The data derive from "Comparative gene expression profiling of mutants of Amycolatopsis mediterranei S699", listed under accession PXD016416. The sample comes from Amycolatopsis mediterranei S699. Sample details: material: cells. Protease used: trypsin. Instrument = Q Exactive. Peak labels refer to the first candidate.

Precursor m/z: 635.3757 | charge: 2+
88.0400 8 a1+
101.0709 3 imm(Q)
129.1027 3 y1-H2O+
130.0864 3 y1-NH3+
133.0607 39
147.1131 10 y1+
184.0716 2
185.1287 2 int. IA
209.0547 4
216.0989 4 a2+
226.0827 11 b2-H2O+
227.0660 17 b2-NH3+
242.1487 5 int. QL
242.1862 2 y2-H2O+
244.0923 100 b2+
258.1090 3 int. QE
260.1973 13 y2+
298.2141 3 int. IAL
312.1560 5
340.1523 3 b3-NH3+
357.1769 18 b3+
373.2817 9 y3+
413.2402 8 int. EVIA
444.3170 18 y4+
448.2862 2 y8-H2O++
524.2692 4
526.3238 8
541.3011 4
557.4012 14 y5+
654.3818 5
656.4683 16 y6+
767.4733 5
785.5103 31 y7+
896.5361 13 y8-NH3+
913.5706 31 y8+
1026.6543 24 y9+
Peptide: DQLQEVIALLK (near certain)
Mods: none; Molecular formula: C57H100N14O18; Precursor error: +2.2 ppm; Intensity explained: 83%; Backbone bonds with an ion: 9 of 10; From protein: Nucleotide-binding protein RAM_02965 (RAM_02965, A0A9R0NR51); Protein positions: 139-149; Species: Amycolatopsis mediterranei; Precursor neutral mass: 1268.737 Da